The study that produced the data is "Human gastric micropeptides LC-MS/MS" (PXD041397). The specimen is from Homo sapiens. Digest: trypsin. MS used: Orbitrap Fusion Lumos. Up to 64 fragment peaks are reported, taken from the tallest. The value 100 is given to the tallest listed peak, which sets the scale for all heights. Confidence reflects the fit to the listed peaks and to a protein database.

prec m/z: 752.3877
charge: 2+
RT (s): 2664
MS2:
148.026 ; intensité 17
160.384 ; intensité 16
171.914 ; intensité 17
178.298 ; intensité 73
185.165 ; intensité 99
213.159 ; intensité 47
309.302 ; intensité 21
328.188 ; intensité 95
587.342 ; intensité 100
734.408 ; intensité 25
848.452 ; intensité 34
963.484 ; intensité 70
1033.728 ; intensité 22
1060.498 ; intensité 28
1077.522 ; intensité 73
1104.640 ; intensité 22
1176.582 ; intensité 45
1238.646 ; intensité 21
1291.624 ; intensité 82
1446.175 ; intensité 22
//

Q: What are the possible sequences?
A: VLDVNDNFPTLEK, 99%

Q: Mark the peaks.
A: 587.342 [y5], 734.408 [y6], 848.452 [y7], 963.484 [y8], 1077.522 [y9], 1176.582 [y10], 1291.624 [y11], 213.159 [b2], 328.188 [b3], 1060.498 [y9-NH3], 185.165 [a2]

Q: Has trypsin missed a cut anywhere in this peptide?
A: No, none.

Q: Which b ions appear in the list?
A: b2 and b3.

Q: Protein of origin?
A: Desmoglein-4 (DSG4, Q86SJ6), residues 259 to 271.

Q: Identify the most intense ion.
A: The ion at m/z 587.342 is y5, corresponding to the last 5 residues (PTLEK), charge 1+.